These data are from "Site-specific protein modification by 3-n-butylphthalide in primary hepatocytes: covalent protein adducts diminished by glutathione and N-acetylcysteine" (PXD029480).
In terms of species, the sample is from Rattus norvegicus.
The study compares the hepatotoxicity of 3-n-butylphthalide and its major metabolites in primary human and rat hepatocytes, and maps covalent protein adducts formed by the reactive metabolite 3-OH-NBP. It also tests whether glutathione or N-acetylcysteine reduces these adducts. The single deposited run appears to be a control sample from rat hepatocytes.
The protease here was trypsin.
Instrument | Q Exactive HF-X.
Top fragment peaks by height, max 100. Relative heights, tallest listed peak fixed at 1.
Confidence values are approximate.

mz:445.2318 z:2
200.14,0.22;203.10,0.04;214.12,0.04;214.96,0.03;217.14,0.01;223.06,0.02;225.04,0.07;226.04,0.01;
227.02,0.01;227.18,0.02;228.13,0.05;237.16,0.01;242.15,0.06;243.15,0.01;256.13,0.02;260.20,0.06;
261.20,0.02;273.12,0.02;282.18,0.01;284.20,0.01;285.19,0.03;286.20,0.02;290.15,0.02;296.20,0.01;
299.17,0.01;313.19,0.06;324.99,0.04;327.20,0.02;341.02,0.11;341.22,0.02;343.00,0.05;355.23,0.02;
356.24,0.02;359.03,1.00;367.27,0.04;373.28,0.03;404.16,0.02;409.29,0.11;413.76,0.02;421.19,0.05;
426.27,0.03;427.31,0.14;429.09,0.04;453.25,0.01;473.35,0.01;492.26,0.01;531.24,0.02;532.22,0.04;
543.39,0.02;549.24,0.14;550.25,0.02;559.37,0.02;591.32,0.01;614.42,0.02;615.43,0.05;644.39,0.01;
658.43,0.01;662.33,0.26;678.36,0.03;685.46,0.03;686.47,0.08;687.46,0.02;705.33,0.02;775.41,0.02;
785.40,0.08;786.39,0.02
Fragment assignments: {"y2 +DR": 290.15, "y3 +M": 421.19, "y4 +Q": 549.24, "y5 +L": 662.33, "y6 +L": 775.41, "b2 +NL": 228.13, "b3 +L": 341.22, "y2-NH3": 273.12, "y3-NH3": 404.16, "y4-H2O": 531.24, "y4-NH3": 532.22, "a2": 200.14}
Proposed peptide: NLLQMDR (0.98)
Mods: none | Calculated monoisotopic mass: 888.4487 Da | Share of listed intensity explained: 24% | Backbone bonds with an ion: 5 of 6 | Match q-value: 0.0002 | Precursor neutral mass: 888.449 Da | Specificity: one end was not made by the enzyme